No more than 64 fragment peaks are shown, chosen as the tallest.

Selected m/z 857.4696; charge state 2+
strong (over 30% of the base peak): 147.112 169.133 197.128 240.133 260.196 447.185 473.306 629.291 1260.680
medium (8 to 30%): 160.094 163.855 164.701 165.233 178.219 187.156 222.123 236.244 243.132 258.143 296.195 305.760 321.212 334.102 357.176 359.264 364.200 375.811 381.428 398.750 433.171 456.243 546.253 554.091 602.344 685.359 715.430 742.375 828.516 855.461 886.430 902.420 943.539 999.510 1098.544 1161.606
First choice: KEPVVW(diox)DILENVIK
Chance of being right: 0.90
Modified residues: dioxidation on W6; Error: -6.0 ppm; Share of listed intensity explained: 57%; Backbone bonds with an ion: 11 of 13; Species: Flavobacterium johnsoniae; Residues the ladder does not order: K1-E2, P3-V4
Annotated peaks: 629.291 = internal-PVVW(diox)D | 260.196 = y2 | 1260.680 = y10 | 240.133 = b2-H2O | 473.306 = y4 | 147.112 = y1 | 447.185 = internal-W(diox)DI | 715.430 = y6 | 828.516 = y7 | 742.375 = internal-PVVW(diox)DI | 296.195 = internal-PVV | 1161.606 = y9 | 433.171 = internal-VW(diox)D | 602.344 = y5 | 357.176 = internal-LEN | 546.253 = internal-VW(diox)DI | 999.510 = b8 | 943.539 = y8 | 258.143 = b2 | 886.430 = b7 | 456.243 = internal-LENV | 359.264 = y3

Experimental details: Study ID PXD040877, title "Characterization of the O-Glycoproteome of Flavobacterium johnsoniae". The origin of the sample is Flavobacterium johnsoniae UW101. Experimental condition: strain: UW101; material: soluble fraction; extract: SDS-PAGE gel bands, trypsin digest. The digesting enzyme was trypsin. Acquisition was done on Orbitrap Fusion Lumos.